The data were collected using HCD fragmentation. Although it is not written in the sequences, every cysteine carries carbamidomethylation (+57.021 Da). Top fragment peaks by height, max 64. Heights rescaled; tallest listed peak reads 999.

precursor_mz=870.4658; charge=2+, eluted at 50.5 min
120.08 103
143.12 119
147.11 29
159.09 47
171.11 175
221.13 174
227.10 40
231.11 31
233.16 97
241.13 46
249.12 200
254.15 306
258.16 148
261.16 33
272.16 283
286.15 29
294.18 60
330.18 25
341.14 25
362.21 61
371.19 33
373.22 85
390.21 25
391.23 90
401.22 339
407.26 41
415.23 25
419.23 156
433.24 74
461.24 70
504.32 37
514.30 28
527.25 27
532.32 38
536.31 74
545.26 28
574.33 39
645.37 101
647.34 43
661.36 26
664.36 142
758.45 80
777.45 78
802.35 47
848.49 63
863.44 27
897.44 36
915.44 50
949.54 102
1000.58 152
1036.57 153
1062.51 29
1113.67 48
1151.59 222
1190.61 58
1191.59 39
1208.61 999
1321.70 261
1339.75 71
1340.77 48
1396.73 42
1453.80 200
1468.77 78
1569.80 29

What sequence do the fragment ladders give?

Precursor: m/z 870.4658; charge: 2+; neutral mass: 1738.917 Da.

y ladder from the C-terminus, baseline water + proton = 19.018:
y1 147.11: +128.09 = K
y2 294.18: +147.07 = F
y3 407.26: +113.08 = L/I
y4 536.31: +129.05 = E
y5 664.36: +128.05 = Q
y6 777.45: +113.09 = L/I
y7 848.49: +71.04 = A
y8 949.54: +101.05 = T
y9 1036.57: +87.03 = S
y10 1151.59: +115.02 = perhaps D
y11 1208.61: +57.02 = G
y12 1321.70: +113.09 = L/I
y13 1468.77: +147.07 = F
y14 1569.80: +101.03 = T
Spacing between the final y ion and MH+: 170.12 = a gap consistent with A + V, or G + L/I

b series from the N-terminal end, starting value H+ (1.007):
b2 171.11: +170.10 = a gap consistent with A + V, or G + L/I
b3 272.16: +101.05 = T
b4 419.23: +147.07 = F
b5 532.32: +113.09 = L/I

These singly charged ions give only part of the sequence: {170.10}TFLG{115.02}STALQELFK. L = Leu or Ile.

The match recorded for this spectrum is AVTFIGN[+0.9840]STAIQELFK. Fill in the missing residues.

- AV: calculated 170.106, observed 170.10
- N[+0.9840]: calculated 115.027, observed 115.02
The whole peptide comes to 1738.914 Da, against 1738.917 measured.

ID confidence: 99%
Ions assigned:
1208.61	y11
401.22	b4-H2O
254.15	b3-H2O
272.16	b3
1321.70	y12
1151.59	y10
249.12	internal TF
171.11	b2
221.13	internal TF-CO
419.23	b4
1036.57	y9
664.36	y5
143.12	a2
120.08	imm F
949.54	y8
233.16	internal FI-CO
391.23	a4
777.45	y6
1468.77	y13
536.31	y4
848.49	y7
362.21	internal TFI
294.18	y2
1190.61	y11-H2O
647.34	y5-NH3
407.26	y3
1191.59	y11-NH3
532.32	b5
504.32	a5
261.16	internal FI
371.19	internal IQE
231.11	internal TF-H2O
147.11	y1
1569.80	y14
514.30	b5-H2O
661.36	y12++